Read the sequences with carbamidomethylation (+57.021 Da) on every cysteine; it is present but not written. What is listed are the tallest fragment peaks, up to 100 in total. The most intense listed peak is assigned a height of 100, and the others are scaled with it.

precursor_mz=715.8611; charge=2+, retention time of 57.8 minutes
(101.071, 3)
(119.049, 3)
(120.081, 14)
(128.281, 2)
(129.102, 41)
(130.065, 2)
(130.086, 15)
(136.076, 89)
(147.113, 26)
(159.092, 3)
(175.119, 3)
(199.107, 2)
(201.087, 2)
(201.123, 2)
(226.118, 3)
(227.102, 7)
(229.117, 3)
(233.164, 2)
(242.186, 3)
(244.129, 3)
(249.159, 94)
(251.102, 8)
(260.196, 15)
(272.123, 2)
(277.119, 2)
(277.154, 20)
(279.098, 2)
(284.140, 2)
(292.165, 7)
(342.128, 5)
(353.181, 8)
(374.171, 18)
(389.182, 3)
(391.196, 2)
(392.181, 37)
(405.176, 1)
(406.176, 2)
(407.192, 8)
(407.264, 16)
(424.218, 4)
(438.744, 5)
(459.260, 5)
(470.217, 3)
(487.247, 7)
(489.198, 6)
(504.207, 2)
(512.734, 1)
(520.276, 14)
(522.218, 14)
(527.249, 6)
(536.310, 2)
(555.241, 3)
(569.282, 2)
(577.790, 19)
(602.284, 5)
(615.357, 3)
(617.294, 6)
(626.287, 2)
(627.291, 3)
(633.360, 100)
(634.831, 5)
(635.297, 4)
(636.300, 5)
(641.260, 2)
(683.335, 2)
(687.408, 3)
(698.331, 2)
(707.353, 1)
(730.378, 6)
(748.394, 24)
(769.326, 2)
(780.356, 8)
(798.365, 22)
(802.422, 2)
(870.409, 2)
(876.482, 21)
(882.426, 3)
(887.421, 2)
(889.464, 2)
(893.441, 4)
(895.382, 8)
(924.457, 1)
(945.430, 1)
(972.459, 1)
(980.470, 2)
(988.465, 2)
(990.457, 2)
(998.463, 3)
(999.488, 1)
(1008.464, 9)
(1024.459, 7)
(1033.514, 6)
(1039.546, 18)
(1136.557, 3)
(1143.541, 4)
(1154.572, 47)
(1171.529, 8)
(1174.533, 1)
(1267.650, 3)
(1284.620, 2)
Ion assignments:
120.081	F immonium
129.102	y1-H2O
130.086	y1-NH3
136.076	Y immonium
147.113	y1
199.107	internal-PE-CO
201.123	internal-ID-CO
227.102	internal-PE
229.117	internal-ID
242.186	y2-H2O
244.129	internal-KD
249.159	a2
251.102	internal-DY-CO
260.196	y2
277.119	internal-EF
277.154	b2
279.098	internal-DY
292.165	internal-YK
342.128	internal-DPE
374.171	b3-H2O
392.181	b3
407.192	internal-DYK
407.264	y3
438.744	y7²⁺
489.198	internal-DPEF
512.734	b8²⁺
520.276	y8²⁺
522.218	internal-DYKD
527.249	a4
536.310	y4
555.241	b4
577.790	y9²⁺
633.360	y5
683.335	b5
707.353	parent-NH3²⁺
730.378	y6-H2O
748.394	y6
780.356	b6-H2O
798.365	b6
876.482	y7
1024.459	b8
1039.546	y8
1136.557	y9-H2O
1143.541	a9
1154.572	y9
1171.529	b9
1267.650	y10
1284.620	b10
Assignment: YIDYKDPEFLK - confident, 99%
Chemical formula: C69H99N13O20 | Calculated mass: 1429.7129 Da | Mass error: -3.7 ppm | Backbone bonds with an ion: 10 of 10

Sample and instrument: The sample was sourced from Segatella baroniae B14. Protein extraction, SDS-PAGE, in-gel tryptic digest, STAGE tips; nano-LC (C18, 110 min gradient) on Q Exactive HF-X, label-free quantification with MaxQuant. Experimental condition: strain: B14; material: cells; medium: M2-B. Proteolysis was carried out with trypsin. Fragmentation | HCD.